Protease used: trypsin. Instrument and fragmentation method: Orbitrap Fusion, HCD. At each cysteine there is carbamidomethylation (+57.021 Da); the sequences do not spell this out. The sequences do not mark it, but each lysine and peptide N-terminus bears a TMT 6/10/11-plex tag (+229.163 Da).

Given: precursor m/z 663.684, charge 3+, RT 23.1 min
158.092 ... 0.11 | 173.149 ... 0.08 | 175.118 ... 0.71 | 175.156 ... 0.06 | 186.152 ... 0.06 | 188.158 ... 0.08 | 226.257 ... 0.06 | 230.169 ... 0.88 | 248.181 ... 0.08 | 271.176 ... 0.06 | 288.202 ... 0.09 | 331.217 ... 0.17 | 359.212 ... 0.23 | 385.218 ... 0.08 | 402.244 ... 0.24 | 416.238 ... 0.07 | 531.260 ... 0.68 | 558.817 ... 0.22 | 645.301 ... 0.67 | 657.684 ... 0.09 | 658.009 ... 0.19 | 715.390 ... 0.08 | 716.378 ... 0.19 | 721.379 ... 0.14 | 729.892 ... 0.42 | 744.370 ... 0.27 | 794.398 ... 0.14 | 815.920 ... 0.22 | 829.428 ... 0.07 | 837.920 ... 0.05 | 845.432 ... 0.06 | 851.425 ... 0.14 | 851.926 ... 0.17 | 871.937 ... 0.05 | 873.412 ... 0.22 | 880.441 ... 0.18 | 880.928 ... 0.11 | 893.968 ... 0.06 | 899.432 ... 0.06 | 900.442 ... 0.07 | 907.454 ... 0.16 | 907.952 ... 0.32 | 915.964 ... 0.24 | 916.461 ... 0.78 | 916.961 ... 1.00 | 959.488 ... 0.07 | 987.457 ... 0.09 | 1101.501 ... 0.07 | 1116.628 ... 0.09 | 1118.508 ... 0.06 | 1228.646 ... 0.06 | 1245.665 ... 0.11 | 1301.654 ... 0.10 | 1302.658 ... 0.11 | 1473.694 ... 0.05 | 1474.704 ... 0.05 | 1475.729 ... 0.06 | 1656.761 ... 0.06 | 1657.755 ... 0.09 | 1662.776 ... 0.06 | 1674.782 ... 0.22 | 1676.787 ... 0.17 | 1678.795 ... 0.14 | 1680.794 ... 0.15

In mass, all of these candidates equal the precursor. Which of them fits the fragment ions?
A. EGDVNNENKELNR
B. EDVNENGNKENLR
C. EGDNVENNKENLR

C

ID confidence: secure, 99%
Fragment annotation: 230.169 -> whole tag, 175.118 -> y1, 531.260 -> b3, 645.301 -> b4, 744.370 -> b5, 402.244 -> y3, 359.212 -> b1, 815.920 -> y12^2, 873.412 -> b6, 558.817 -> y7^2, 716.378 -> a5, 658.009 -> p-17^3, 851.926 -> b11^2+i, 331.217 -> a1, 794.398 -> b10^2, 851.425 -> b11^2, 158.092 -> y1-17, 1245.665 -> y8, 1116.628 -> y7, 288.202 -> y2, 987.457 -> b7, 657.684 -> p-18^3, 385.218 -> y3-17, 715.390 -> internal ENNK, 416.238 -> b2, 1101.501 -> b8, 1228.646 -> y8-17, 271.176 -> y2-17